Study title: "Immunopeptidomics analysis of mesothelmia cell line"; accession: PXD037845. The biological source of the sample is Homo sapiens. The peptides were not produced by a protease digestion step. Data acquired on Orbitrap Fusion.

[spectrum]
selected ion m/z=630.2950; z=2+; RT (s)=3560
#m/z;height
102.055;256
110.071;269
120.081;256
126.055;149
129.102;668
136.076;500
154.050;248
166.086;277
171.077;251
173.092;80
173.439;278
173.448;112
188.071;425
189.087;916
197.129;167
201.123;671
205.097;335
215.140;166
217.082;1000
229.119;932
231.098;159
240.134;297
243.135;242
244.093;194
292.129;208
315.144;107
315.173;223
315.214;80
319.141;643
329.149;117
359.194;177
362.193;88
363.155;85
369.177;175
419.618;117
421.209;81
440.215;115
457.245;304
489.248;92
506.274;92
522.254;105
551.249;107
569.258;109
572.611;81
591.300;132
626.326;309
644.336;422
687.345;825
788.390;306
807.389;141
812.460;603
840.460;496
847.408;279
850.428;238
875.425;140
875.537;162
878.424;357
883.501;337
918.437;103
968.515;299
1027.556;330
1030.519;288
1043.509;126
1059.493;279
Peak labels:
166.086 y1+ +F
329.149 y2+ +Y
457.245 y3+ +K
1043.509 y9+
522.254 y9++
217.082 b2+ +SE
440.215 y3-NH3+
569.258 y4-NH3+
189.087 a2+
244.093 AGD internal
359.194 TEK internal
421.209 EKY internal
102.055 imm E
120.081 imm F
136.076 imm Y
Rank 1: SEAGDLTEKYF
Estimated probability: 0.99
Could also be: none in contention
Modified residues: none
Formula: C56H82N12O21
Matched intensity: 25%
Bond coverage: 4 of 10
Protein: Beta-galactosidase (GLB1, P16278)
Protein positions: 338-348
Observed mass: 1258.575 Da
Stretches of unproven order: S1-E2, A3-E8